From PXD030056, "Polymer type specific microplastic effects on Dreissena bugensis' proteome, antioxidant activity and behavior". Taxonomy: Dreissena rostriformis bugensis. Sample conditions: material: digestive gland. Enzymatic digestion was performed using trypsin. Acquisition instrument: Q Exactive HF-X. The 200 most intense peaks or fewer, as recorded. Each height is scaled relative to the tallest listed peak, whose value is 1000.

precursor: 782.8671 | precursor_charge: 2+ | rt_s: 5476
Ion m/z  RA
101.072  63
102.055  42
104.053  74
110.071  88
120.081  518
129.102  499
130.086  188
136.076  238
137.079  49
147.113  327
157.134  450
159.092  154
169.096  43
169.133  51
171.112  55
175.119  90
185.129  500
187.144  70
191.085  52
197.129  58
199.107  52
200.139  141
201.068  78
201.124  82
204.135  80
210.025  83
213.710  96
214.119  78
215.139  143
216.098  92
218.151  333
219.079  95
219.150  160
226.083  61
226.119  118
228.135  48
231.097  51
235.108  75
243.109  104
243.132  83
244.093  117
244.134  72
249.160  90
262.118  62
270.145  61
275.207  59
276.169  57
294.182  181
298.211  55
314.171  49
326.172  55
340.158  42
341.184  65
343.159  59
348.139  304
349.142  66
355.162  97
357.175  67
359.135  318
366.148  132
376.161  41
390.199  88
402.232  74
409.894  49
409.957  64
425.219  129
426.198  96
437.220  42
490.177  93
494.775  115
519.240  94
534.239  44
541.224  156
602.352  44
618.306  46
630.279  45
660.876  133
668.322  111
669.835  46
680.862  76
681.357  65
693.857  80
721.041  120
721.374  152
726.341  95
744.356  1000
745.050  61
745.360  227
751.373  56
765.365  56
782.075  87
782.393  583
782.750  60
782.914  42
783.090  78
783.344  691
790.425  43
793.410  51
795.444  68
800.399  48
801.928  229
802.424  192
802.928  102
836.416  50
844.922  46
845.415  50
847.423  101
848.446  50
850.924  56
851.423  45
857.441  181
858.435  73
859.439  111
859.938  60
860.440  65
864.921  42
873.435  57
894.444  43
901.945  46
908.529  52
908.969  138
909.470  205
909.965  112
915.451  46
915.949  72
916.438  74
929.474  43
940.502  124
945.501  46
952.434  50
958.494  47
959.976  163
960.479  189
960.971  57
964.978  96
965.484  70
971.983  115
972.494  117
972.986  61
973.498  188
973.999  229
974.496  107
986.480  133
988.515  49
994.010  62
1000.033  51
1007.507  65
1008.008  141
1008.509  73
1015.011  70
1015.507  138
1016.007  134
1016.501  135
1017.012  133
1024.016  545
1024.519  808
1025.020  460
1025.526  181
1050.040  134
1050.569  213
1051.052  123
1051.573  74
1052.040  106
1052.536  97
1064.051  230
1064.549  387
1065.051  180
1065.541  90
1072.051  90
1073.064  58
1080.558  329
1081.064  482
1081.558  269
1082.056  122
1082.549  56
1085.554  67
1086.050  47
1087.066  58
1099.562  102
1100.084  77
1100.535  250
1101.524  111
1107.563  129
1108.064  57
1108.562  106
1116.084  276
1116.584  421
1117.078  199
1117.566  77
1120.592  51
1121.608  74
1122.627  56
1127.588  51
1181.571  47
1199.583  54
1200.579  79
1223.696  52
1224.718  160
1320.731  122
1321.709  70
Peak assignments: 147.113 [y1 +K] | 204.135 [y2 +G] | 390.199 [y4 +AD] | 519.240 [y5 +E] | 744.356 [y7 +PQ] | 857.441 [y8 +L] | 986.480 [y9 +E] | 1100.535 [y10 +N] | 1199.583 [y11 +V] | 219.079 [b2 +MS] | 366.148 [b3 +F] | 129.102 [y1-18] | 130.086 [y1-17] | 630.279 [y6-17] | 726.341 [y7-18] | 1181.571 [y11-18] | 201.068 [b2-18] | 348.139 [b3-18] | 191.085 [a2] | 244.093 [internal ADG] | 343.159 [internal VNE] | 355.162 [internal PQE] | 357.175 [internal NEL] | 426.198 [internal PQEA] | 541.224 [internal PQEAD] | 101.072 [imm(Q)] | 102.055 [imm(E)] | 104.053 [imm(M)] | 120.081 [imm(F)] | 349.142 [b3-18+i] | 745.360 [y7+i] | 1200.579 [y11+i]
Candidate: MSFVNELPQEADGK
Assignment confidence: 99%
Mods: none
Elemental formula: C67H105N17O24S
Share of listed intensity explained: 21%
Bond coverage: 10 of 13
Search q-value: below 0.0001
Source protein: von Willebrand factor A domain-containing protein 5A-like (DPMN_108447, A0A9D4K8V2)
Precursor neutral mass: 1563.720 Da
Stretches of unproven order: M1-S2, P8-Q9, A11-D12